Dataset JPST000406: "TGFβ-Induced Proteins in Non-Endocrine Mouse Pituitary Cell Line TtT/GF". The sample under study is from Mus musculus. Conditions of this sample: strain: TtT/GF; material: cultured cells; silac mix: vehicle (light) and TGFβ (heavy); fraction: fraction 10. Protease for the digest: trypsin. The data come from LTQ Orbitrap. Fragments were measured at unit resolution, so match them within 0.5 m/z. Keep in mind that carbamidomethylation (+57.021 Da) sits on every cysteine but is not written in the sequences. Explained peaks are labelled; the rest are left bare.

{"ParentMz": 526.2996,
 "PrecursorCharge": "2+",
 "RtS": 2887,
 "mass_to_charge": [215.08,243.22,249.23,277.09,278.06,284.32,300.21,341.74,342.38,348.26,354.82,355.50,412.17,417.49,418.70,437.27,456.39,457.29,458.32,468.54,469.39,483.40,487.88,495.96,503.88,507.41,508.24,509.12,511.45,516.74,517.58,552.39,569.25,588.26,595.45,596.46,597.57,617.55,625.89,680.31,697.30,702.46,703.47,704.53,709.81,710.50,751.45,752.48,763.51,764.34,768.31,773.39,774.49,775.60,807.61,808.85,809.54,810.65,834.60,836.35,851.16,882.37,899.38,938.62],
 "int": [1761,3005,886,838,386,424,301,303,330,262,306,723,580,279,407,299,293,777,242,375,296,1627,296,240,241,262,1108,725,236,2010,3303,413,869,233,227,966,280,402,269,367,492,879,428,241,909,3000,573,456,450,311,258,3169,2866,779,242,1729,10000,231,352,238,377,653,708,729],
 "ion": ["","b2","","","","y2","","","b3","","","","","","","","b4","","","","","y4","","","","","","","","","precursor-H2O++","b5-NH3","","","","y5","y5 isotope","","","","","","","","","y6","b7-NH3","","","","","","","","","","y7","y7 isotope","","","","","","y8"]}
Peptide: LEVNLQAMK[Label:13C(6)]
Assignment confidence: very high, 99%
Other candidates: n/a
Formula: C39[13C]6H80N12O14S; Precursor mass error: +0.7 ppm; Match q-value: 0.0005; Protein: Myosin-9 (Myh9, Q8VDD5); Residues: 1558-1566